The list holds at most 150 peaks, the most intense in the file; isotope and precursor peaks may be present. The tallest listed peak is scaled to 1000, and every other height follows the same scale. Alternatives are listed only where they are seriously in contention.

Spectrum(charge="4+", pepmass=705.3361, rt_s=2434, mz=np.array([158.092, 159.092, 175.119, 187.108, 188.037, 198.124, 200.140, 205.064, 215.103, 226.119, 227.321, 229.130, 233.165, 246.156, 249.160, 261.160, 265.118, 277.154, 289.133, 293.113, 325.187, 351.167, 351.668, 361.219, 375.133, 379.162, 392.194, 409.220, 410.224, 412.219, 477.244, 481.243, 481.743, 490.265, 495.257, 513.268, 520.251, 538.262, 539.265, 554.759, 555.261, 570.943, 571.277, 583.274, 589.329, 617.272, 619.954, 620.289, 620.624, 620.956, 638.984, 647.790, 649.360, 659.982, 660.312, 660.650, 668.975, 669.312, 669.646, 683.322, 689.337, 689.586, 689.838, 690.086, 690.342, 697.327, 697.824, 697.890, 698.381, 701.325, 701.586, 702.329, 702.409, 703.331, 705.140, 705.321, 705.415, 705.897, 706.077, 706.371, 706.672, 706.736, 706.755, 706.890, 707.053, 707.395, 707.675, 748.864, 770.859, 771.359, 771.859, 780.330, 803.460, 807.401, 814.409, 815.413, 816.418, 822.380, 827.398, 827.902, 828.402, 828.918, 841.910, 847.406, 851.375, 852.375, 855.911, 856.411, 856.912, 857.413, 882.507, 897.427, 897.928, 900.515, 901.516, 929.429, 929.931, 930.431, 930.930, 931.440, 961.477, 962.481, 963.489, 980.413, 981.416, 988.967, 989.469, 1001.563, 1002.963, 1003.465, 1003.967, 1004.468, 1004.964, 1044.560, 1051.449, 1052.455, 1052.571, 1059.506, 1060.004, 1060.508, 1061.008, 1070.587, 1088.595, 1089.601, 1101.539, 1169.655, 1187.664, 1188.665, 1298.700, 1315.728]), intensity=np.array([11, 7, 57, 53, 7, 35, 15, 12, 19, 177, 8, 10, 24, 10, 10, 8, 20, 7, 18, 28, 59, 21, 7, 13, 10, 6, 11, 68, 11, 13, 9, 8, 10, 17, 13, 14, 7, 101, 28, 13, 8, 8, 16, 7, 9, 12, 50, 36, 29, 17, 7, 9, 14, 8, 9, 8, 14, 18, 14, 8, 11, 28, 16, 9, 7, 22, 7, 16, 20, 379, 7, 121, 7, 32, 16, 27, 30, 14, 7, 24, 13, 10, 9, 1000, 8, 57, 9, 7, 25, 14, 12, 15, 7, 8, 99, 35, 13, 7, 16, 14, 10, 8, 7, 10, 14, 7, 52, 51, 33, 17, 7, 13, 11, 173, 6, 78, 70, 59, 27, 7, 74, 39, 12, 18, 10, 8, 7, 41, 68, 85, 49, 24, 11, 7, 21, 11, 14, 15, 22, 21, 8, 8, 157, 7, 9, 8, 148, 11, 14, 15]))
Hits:
  DVC[+57.0215]KNYAEAKDVFLGM[+15.9949]FLYEYAR (high)
Molecular formula: C128H188N30O38S2
Monoisotopic mass: 2817.3142 Da
Precursor mass error: +0.4 ppm
Explained intensity: 52%
Bond coverage: 19 of 22
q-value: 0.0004
Order not fixed by the main ion series: D1-V2, K4-N5, K10-D11
Interpreted peaks: 175.119 y1, 246.156 y2, 409.220 y3, 538.262 y4, 701.325 y5, 351.167 y5^2+, 814.409 y6, 961.477 y7, 481.243 y7^2+, 554.759 y8^2+, 583.274 y9^2+, 1101.539 y18^2+, 215.103 b2, 375.133 b3, 617.272 b5, 780.330 b6, 851.375 b7, 980.413 b8, 1051.449 b9, 647.790 b11^2+, 697.327 b12^2+, 770.859 b13^2+, 827.398 b14^2+, 855.911 b15^2+, 570.943 b15^3+, 929.429 b16^2+, 619.954 b16^3+, 1002.963 b17^2+, 668.975 b17^3+, 1059.506 b18^2+, 158.092 y1-NH3, 229.130 y2-NH3, 392.194 y3-NH3, 520.251 y4-H2O, 683.322 y5-H2O, 847.406 b15-NH3^2+, 187.108 a2, 689.337 precursor-CH4SO^4+, 200.140 internal-AK, 205.064 internal-GM[+15.9949], 233.165 internal-FL-CO, 249.160 internal-LY-CO, 261.160 internal-FL, 265.118 internal-YE-CO, 277.154 internal-LY, 289.133 internal-C[+57.0215]K, 293.113 internal-YE, 477.244 internal-KNYA, 490.265 internal-KDVF, 351.668 y5^2+ iso1, 410.224 y3 iso1, 481.743 y7^2+ iso1, 539.265 y4 iso1, 555.261 y8^2+ iso1, 571.277 b15^3+ iso1, 620.289 b16^3+ iso1, 620.624 b16^3+ iso2, 620.956 b16^3+ iso3, 669.312 b17^3+ iso1, 669.646 b17^3+ iso2, 689.586 precursor-CH4SO^4+ iso1, 689.838 precursor-CH4SO^4+ iso2, 690.086 precursor-CH4SO^4+ iso3, 697.824 b12^2+ iso1, 702.329 y5 iso1, 703.331 y5 iso2, 771.359 b13^2+ iso1, 771.859 b13^2+ iso2, 815.413 y6 iso1, 816.418 y6 iso2, 827.902 b14^2+ iso1, 828.402 b14^2+ iso2, 852.375 b7 iso1, 856.411 b15^2+ iso1, 856.912 b15^2+ iso2, 857.413 b15^2+ iso3, 929.931 b16^2+ iso1, 930.431 b16^2+ iso2, 930.930 b16^2+ iso3, 962.481 y7 iso1, 963.489 y7 iso2, 981.416 b8 iso1, 1003.465 b17^2+ iso1, 1003.967 b17^2+ iso2, 1004.468 b17^2+ iso3, 1052.455 b9 iso1, 1060.004 b18^2+ iso1, 1060.508 b18^2+ iso2, 1061.008 b18^2+ iso3

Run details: Tissue samples come in paired C and N pieces from nine donors (G2–G10), possibly cancer and adjacent normal tissue. Plasma and RB samples were processed in triplicate with additional pretreatment variants (SMSC, RPR). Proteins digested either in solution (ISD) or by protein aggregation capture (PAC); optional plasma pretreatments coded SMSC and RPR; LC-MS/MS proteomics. Sample conditions: material: plasma. Protein digestion was performed with trypsin. Fragmentation = HCD.